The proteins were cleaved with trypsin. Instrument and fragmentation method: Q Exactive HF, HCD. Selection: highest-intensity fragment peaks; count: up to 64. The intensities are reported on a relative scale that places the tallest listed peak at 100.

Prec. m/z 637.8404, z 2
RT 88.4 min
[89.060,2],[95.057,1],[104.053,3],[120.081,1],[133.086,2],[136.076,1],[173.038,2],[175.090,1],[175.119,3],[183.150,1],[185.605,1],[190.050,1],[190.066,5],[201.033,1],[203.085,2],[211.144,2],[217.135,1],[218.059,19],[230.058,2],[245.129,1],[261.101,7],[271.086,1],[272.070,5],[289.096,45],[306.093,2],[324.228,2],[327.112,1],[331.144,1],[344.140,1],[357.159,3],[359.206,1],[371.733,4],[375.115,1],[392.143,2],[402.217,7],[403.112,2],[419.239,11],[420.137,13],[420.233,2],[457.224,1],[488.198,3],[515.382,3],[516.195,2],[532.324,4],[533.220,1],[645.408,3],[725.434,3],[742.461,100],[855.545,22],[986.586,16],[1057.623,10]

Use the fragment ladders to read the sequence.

The precursor, m/z 637.8404 with charge state 2+, has neutral mass 1273.666 Da.

From the C-terminus, the y series, with water plus one proton (19.018) as its origin:
y1 175.119: +156.101 = R
y3 419.239: +244.120 = a gap, perhaps F + P, or L/I + M
y4 532.324: +113.085 = L/I
y5 645.408: +113.084 = L/I
y6 742.461: +97.053 = P
y7 855.545: +113.084 = L/I
y8 986.586: +131.041 = M
y9 1057.623: +71.037 = A
The last y ion falls 217.05 short of MH+, which corresponds to a gap, perhaps C(+57.02) + G

The b series goes from the N-terminus, and its starting value is a proton (1.007):
b2 218.059: +217.052 = a gap, perhaps C(+57.02) + G
b3 289.096: +71.037 = A
b4 420.137: +131.041 = M
b5 533.220: +113.083 = L/I

Together the steps give (217.052 Da)AMLPLL(244.120 Da)R, with each open stretch written as its mass. I and L are not distinguished.

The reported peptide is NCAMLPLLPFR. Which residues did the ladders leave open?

217.052 = NC (calculated 217.052)
244.120 = PF (calculated 244.121)
The whole peptide comes to 1273.668 Da, against 1273.666 measured.

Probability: 0.99
What each peak is:
mz,ion
175.119,y1 +R
419.239,y3 +PF
532.324,y4 +L
645.408,y5 +L
742.461,y6 +P
371.733,y6++
855.545,y7 +L
986.586,y8 +M
1057.623,y9 +A
218.059,b2 +NC
289.096,b3 +A
420.137,b4 +M
533.220,b5 +L
402.217,y3-NH3
725.434,y6-NH3
201.033,b2-NH3
271.086,b3-H2O
272.070,b3-NH3
403.112,b4-NH3
516.195,b5-NH3
190.066,a2
261.101,a3
392.143,a4
175.090,int AM-CO
183.150,int LP-CO
203.085,int AM
211.144,int LP
217.135,int ML-CO
245.129,int ML
306.093,int CAM
324.228,int LPL
104.053,Imm-M
120.081,Imm-F